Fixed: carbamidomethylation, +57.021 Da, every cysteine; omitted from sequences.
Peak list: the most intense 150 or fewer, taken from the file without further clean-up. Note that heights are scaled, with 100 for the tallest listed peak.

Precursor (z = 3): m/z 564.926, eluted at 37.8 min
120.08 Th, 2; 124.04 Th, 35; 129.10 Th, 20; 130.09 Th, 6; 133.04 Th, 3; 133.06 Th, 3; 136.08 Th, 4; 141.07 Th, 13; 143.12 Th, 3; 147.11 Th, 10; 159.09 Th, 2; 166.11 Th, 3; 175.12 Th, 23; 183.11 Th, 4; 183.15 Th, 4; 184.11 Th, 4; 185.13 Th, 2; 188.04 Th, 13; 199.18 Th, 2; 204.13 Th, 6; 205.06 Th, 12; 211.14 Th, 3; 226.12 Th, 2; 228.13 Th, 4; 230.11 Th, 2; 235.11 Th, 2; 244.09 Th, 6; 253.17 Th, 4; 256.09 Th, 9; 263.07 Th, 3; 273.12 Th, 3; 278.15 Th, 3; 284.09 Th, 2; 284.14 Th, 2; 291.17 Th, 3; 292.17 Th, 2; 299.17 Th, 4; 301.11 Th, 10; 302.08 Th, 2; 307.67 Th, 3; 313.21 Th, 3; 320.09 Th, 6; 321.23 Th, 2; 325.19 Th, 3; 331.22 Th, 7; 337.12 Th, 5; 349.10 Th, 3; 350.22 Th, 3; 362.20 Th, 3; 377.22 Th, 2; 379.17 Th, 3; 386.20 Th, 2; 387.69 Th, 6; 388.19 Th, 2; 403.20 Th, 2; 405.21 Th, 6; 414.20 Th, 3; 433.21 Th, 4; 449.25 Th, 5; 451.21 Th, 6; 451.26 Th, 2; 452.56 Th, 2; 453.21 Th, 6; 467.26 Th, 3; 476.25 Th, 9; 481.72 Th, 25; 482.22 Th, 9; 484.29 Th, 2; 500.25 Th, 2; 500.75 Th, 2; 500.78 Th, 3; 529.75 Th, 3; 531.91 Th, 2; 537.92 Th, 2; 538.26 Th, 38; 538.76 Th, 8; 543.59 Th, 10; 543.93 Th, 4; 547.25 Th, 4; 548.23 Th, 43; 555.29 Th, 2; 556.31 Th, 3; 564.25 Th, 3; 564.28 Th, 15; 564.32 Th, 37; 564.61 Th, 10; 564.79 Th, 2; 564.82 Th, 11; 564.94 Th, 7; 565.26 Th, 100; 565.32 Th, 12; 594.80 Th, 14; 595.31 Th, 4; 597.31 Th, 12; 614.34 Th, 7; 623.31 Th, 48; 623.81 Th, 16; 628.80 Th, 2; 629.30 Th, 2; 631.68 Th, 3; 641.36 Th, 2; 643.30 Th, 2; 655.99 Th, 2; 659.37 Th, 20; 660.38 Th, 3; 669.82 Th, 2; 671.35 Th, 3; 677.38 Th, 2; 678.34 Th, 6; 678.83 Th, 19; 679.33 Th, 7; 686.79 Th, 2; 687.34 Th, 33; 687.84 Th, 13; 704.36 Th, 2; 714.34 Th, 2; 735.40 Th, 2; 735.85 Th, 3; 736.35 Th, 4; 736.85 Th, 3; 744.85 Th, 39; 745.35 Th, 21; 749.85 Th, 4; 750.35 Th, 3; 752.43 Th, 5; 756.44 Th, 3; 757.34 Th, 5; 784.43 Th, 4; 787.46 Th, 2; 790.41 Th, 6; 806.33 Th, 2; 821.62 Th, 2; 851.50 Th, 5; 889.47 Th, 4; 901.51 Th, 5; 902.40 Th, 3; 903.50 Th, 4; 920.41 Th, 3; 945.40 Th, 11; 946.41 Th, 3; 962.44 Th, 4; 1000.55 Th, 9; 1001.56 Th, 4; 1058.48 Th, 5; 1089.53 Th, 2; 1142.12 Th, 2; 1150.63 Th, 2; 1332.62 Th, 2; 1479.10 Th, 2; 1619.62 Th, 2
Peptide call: GM[Oxidation]DQGLLGMCPGERR (confident)
Molecular formula: C66H113N23O23S3
Theoretical neutral mass: 1691.7542 Da
Share of listed intensity explained: 45%
Protein: Peptidyl-prolyl cis-trans isomerase FKBP10 (FKBP10, Q96AY3)
Organism: Homo sapiens
Residues whose order the peaks leave open: G1-M2, P11-E13
Fragment matches: [(175.12, "y1 +R"), (331.22, "y2 +R"), (166.11, "y2++"), (614.34, "y5 +PGE"), (307.67, "y5++"), (387.69, "y6++ +C"), (453.21, "y7++ +M"), (481.72, "y8++ +G"), (538.26, "y9++ +L"), (594.80, "y10++ +L"), (623.31, "y11++ +G"), (687.34, "y12++ +Q"), (744.85, "y13++ +D"), (205.06, "b2 +GM[Oxidation]"), (320.09, "b3 +D"), (313.21, "y2-H2O"), (597.31, "y5-NH3"), (757.34, "y6-NH3"), (379.17, "y6-NH3++"), (945.40, "y8-NH3"), (1058.48, "y9-NH3"), (529.75, "y9-NH3++"), (678.34, "y12-H2O++"), (678.83, "y12-NH3++"), (735.85, "y13-H2O++"), (736.35, "y13-NH3++"), (141.07, "b2-CH4SO"), (256.09, "b3-CH4SO"), (302.08, "b3-H2O"), (543.59, "parent-CH4SO+++"), (244.09, "DQ internal"), (263.07, "M[Oxidation]D internal"), (299.17, "QGL internal"), (301.11, "DQG internal"), (349.10, "GMC internal"), (414.20, "DQGL internal"), (133.04, "imm(C(cam))"), (388.19, "y6++ 13C"), (482.22, "y8++ 13C"), (538.76, "y9++ 13C"), (543.93, "parent-CH4SO+++ 13C"), (595.31, "y10++ 13C"), (623.81, "y11++ 13C"), (679.33, "y12-NH3++ 13C"), (687.84, "y12++ 13C"), (736.85, "y13-NH3++ 13C"), (745.35, "y13++ 13C"), (946.41, "y8-NH3 13C")]

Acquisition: Sample: Homo sapiens. The sample: clinical group: histologically normal; time: fetal; material: ovary; extract: basic reversed-phase peptide fractionation; method: basic reversed-phase fractionation, LTQ Orbitrap Elite; fraction: 24. Peptides were generated by digestion with trypsin. The method of fragmentation was HCD.